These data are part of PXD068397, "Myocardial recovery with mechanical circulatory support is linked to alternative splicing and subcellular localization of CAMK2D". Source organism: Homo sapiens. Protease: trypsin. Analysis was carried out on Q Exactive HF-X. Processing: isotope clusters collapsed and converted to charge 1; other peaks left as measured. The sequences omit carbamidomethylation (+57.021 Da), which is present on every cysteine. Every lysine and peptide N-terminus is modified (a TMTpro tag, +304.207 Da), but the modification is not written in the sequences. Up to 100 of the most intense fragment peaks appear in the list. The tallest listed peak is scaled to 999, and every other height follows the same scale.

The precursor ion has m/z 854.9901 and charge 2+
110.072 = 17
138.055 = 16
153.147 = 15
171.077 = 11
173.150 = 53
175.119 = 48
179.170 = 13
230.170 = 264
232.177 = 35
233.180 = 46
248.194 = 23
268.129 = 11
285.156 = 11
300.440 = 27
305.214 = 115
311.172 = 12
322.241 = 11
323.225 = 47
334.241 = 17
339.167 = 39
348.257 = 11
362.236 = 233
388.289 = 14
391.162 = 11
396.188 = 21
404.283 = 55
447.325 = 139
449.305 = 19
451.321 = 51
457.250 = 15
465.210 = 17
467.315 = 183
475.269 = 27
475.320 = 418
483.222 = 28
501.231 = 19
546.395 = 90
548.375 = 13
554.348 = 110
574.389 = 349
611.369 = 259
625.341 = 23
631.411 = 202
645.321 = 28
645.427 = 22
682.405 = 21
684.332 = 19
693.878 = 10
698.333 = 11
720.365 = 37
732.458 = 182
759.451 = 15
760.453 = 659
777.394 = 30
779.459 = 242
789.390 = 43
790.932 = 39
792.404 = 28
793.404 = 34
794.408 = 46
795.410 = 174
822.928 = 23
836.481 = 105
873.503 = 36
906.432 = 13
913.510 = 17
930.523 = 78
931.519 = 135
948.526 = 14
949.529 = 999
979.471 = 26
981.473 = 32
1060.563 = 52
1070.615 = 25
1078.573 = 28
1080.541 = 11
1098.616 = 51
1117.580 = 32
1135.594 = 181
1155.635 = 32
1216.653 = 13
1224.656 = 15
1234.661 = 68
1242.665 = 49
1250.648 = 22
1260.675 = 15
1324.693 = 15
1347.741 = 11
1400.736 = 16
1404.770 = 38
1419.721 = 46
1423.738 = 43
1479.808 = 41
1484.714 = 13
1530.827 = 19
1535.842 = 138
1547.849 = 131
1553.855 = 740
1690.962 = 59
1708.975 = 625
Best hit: no confident match
Observed mass: 1707.966 Da